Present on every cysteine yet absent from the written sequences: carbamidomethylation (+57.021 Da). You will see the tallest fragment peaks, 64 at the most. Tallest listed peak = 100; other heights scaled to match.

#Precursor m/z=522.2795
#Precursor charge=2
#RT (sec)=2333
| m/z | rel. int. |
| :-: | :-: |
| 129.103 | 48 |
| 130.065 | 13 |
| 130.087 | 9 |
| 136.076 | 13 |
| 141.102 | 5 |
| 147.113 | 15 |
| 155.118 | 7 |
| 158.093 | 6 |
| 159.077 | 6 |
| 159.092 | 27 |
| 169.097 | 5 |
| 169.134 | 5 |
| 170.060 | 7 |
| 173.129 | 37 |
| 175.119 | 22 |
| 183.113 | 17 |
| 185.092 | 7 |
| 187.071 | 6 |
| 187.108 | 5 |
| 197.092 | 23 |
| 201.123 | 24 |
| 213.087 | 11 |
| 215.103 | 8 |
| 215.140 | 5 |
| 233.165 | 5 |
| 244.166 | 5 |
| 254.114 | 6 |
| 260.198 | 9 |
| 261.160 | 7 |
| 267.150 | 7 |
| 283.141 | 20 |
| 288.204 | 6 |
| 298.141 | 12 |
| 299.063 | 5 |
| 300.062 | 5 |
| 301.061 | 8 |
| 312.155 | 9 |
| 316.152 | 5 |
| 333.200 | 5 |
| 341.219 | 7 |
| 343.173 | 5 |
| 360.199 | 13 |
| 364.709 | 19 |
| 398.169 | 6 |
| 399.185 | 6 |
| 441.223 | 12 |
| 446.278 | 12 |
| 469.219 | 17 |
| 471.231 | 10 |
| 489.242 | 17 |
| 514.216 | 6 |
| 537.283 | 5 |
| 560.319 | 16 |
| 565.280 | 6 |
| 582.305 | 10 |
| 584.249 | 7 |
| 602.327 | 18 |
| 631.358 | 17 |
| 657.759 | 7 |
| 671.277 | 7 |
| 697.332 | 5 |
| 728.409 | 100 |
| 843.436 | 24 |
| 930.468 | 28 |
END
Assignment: LSDPANWLK (prob. 99%)
Modifications: none; Molecular formula: C48H74N12O14; Calculated monoisotopic mass: 1042.5447 Da; Precursor mass error: -0.3 ppm; Explained intensity: 60%; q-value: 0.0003; Neutral mass: 1042.544 Da
Annotated peaks: 147.113 (y_1) | 260.198 (y_2) | 446.278 (y_3) | 560.319 (y_4) | 631.358 (y_5) | 728.409 (y_6) | 364.709 (y_6^2) | 843.436 (y_7) | 930.468 (y_8) | 201.123 (b_2) | 316.152 (b_3) | 129.103 (y_1-18) | 130.087 (y_1-17) | 183.113 (b_2-18) | 298.141 (b_3-18) | 173.129 (a_2) | 141.102 (int(PA-28)) | 169.097 (int(PA)) | 185.092 (int(DP-28)) | 213.087 (int(DP)) | 283.141 (int(PAN)) | 398.169 (int(DPAN)) | 469.219 (int(PANW)) | 582.305 (int(PANWL)) | 159.092 (Imm-W)

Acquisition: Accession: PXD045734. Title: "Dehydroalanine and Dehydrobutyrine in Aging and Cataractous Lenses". This sample is of Homo sapiens origin. The sample: material: lens fiber cells; extract: urea-insoluble fraction. Protease for the digest: trypsin. Peptides were fragmented with HCD and the spectra were recorded on Q Exactive.